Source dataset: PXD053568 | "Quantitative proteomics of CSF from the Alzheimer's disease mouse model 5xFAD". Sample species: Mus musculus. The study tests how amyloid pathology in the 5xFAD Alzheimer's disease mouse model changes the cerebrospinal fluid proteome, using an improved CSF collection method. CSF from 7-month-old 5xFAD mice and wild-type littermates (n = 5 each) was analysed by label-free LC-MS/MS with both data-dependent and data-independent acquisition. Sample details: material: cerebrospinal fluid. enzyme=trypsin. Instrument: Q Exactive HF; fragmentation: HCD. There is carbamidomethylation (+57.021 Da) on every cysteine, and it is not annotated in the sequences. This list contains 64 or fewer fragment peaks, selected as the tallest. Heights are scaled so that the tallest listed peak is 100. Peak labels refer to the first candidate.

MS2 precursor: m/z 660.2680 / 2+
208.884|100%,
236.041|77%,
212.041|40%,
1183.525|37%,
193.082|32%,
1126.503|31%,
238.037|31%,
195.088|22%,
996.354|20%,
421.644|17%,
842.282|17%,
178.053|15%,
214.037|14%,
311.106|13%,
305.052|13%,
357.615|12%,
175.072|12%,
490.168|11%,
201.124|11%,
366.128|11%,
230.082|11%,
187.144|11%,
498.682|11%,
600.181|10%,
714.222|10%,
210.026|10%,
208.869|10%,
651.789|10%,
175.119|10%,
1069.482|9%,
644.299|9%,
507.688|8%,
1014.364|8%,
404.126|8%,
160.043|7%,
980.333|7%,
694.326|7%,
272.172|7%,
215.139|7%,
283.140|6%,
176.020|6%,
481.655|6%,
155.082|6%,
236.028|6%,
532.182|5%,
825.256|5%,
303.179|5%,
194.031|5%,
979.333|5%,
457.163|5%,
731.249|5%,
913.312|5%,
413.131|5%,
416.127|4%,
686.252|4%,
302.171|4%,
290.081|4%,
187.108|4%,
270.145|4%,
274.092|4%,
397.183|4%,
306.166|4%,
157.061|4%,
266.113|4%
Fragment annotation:
y2-H2O	175.072
y2	193.082
y3	306.166
b2	311.106
b4	600.181
b5	714.222
b6-NH3	825.256
b6	842.282
b7	913.312
b8-H2O	996.354
b8	1014.364
Peptide: YM(ox)CENQATISS
P(correct): 0.99
Modified residues: oxidation on M2
Elemental formula: C52H82N14O22S2
Intensity explained: 17%
Cleavages seen: 7 of 10
Taxon: Mus musculus
Neutral mass: 1318.521 Da
Specificity: one end was not made by the enzyme